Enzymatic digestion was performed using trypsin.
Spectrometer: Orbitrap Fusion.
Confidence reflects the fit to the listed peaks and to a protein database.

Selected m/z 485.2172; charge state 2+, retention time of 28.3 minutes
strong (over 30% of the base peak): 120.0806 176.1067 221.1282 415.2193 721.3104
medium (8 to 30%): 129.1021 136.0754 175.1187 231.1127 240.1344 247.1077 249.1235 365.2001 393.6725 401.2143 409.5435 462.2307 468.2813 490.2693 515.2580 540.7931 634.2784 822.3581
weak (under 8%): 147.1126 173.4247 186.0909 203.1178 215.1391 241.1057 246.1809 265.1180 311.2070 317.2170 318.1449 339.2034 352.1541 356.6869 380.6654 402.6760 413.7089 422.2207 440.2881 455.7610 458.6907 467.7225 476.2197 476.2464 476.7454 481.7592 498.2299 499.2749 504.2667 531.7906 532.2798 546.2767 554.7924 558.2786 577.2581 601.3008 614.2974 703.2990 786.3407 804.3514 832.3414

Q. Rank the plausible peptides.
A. FTSGDGTER
Match probability: 0.99

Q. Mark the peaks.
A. imm. F at 120.08, y1 at 175.12, a2 at 221.13, b2-H2O at 231.11, b2 at 249.12, b3-H2O at 318.14, y7-H2O(2+) at 352.15, y8-H2O(2+) at 402.68, y4 at 462.23, y5 at 577.26, y6 at 634.28, y7-H2O at 703.30, y7 at 721.31, y8-H2O at 804.35, y8 at 822.36

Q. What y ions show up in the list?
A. y1, y4, y5, y6, y7 and y8.